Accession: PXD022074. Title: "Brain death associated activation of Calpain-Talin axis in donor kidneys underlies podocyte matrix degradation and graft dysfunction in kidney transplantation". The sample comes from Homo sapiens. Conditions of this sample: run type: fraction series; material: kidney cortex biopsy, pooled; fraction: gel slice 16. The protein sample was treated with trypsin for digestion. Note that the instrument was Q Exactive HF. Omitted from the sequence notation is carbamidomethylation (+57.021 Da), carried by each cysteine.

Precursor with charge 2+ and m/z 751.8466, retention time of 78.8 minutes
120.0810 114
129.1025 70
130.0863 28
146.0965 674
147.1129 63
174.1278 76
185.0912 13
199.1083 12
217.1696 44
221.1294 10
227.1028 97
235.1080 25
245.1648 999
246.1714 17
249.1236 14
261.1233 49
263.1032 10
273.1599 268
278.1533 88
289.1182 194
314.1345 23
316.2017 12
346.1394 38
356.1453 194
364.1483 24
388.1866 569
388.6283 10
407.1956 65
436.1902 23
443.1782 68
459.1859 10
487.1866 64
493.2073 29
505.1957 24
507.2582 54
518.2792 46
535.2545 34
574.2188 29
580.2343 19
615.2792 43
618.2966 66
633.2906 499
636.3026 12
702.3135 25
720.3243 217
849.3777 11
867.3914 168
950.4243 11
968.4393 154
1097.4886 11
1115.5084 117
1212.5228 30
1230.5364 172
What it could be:
1. (+26)-VFDFTFSPEEMK, 85%
PTMs: an acetaldehyde adduct on the N-terminus | Backbone bonds with an ion: 9 of 11 | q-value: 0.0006 | Protein's organism: Homo sapiens | Residues the ladder does not order: V1-F2, P8-E9
Peaks accounted for:
- Imm-F, 120.0810
- y1-H2O, 129.1025
- y1-NH3, 130.0863
- y1, 147.1129
- int. SP, 185.0912
- int. PE-CO, 199.1083
- int. FT-CO, 221.1294
- int. PE, 227.1028
- int. FS, 235.1080
- a2, 245.1648
- int. FT, 249.1236
- y2-NH3, 261.1233
- int. FD, 263.1032
- b2, 273.1599
- y2, 278.1533
- int. SPE, 314.1345
- int. DFT-H2O, 346.1394
- int. PEE, 356.1453
- int. DFT, 364.1483
- b3, 388.1866
- y3, 407.1956
- int. SPEE, 443.1782
- int. PEEM, 487.1866
- a4, 507.2582
- b4, 535.2545
- y5-H2O, 615.2792
- b5-H2O, 618.2966
- y5, 633.2906
- b5, 636.3026
- y6-H2O, 702.3135
- y6, 720.3243
- y7-H2O, 849.3777
- y7, 867.3914
- y8-H2O, 950.4243
- y8, 968.4393
- y9-H2O, 1097.4886
- y9, 1115.5084
- y10-H2O, 1212.5228
- y10, 1230.5364